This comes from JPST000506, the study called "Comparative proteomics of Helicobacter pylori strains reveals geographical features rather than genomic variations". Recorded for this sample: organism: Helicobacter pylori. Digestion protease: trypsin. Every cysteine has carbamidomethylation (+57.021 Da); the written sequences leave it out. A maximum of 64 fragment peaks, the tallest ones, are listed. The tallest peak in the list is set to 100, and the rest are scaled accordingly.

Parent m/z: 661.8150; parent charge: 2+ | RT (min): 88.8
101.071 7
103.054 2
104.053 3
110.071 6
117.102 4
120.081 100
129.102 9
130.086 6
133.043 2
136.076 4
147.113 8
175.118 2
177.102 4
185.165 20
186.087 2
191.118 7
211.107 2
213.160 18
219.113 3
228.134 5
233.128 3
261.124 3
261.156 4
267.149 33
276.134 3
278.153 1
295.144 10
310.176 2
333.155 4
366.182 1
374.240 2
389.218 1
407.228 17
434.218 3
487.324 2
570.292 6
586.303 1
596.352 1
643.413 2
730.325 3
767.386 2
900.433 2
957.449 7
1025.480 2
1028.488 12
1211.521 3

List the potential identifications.
FFAGGLCYPYK
How sure: 99%

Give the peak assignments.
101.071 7 ?
103.054 2 ?
104.053 3 ?
110.071 6 ?
117.102 4 ?
120.081 100 imm F
129.102 9 y1-H2O
130.086 6 y1-NH3
133.043 2 imm C(cam)
136.076 4 imm Y
147.113 8 y1
175.118 2 ?
177.102 4 ?
185.165 20 ?
186.087 2 int(AGG)
191.118 7 int(FA-CO)
211.107 2 ?
213.160 18 ?
219.113 3 int(FA)
228.134 5 int(GGL)
233.128 3 int(YP-CO)
261.124 3 int(YP)
261.156 4 ?
267.149 33 a2
276.134 3 int(FAG)
278.153 1 ?
295.144 10 b2
310.176 2 y2
333.155 4 int(FAGG)
366.182 1 b3
374.240 2 ?
389.218 1 y3-H2O
407.228 17 y3
434.218 3 ?
487.324 2 ?
570.292 6 y4
586.303 1 ?
596.352 1 ?
643.413 2 ?
730.325 3 y5
767.386 2 ?
900.433 2 y7
957.449 7 y8
1025.480 2 ?
1028.488 12 y9
1211.521 3 ?

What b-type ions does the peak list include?
b2 and b3.

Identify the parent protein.
Anti-codon nuclease masking agent (B0X56_05475, A0ABD6QW92, Helicobacter pylori), residues 89 to 99 (shared; other genes: 5).

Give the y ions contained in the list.
y1, y2, y3, y4, y5, y7, y8 and y9.